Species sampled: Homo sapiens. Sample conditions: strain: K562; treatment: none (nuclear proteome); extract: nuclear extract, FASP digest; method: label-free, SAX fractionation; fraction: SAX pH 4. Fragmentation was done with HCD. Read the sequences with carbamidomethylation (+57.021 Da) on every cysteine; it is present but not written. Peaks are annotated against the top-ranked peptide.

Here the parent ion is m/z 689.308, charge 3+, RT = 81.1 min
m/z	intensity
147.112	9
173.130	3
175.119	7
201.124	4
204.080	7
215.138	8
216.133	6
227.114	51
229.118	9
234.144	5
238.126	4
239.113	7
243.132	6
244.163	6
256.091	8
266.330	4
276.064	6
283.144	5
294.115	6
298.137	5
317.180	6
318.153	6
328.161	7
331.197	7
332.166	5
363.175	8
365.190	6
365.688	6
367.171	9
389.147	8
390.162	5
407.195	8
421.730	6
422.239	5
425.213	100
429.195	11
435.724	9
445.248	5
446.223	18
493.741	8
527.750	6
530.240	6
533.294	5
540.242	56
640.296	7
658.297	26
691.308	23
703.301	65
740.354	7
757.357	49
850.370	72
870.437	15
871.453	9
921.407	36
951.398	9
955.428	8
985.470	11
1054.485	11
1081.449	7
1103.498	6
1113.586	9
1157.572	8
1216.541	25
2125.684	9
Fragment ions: 227.11 y2; 328.16 y3; 425.21 y4; 540.24 y5; 703.30 y6; 850.37 y7; 921.41 y8; 1081.45 y9; 429.20 b3; 530.24 b4; 658.30 b6; 757.36 b7; 870.44 b8; 435.72 b8^2; 985.47 b9; 1216.54 b11; 640.30 b6-H2O; 201.12 internal-LD-CO; 229.12 internal-LD; 239.11 internal-HT; 276.06 internal-DC; 367.17 internal-QHT; 389.15 internal-LDC
Sequences that fit:
- YQHTGAVLDCAFYDPTHA - confident
Modified residues: only the fixed ones
Elemental formula: C92H128N24O29S
Share of listed intensity explained: 67%
Bond coverage: 13 of 17
Protein match: Mitotic checkpoint protein BUB3 (BUB3, O43684)
Location: 53-70
Taxon: Homo sapiens
Observed mass: 2064.902 Da